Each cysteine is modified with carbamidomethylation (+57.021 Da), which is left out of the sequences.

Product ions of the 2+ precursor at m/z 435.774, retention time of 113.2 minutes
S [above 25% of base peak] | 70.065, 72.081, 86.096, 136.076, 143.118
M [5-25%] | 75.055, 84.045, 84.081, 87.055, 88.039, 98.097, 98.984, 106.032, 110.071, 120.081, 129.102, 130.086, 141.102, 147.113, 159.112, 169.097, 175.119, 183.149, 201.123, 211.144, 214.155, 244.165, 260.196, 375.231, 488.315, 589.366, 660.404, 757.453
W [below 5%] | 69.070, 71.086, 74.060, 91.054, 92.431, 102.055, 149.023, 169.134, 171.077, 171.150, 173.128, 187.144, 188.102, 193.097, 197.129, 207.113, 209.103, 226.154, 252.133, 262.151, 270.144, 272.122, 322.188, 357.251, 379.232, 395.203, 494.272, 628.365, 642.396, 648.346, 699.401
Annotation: immonium P = 70.07, immonium T = 74.06, immonium L/I = 86.10, int PA-CO = 141.10, int PA = 169.10, int LS-CO = 173.13, y1 = 175.12, a2 = 183.15, int LS = 201.12, b2 = 211.14, int PAT-H2O = 252.13, y2 = 262.15, int PAT = 270.14, y6-NH3++ = 322.19, y3 = 375.23, y7++ = 379.23, y4 = 488.32, y5 = 589.37, y6-H2O = 642.40, y6 = 660.40, y7 = 757.45
Sequences that fit:
#1 LPATILSR - 0.99
PTMs: none
Formula: C39H71N11O11
Theoretical neutral mass: 869.5335 Da
Explained intensity: 50%
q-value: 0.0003
Observed mass: 869.533 Da
Residues the ladder does not order: none

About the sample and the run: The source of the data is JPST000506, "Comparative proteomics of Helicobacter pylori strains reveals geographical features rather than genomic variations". The sample: organism: Helicobacter pylori. Peptides were generated by digestion with trypsin.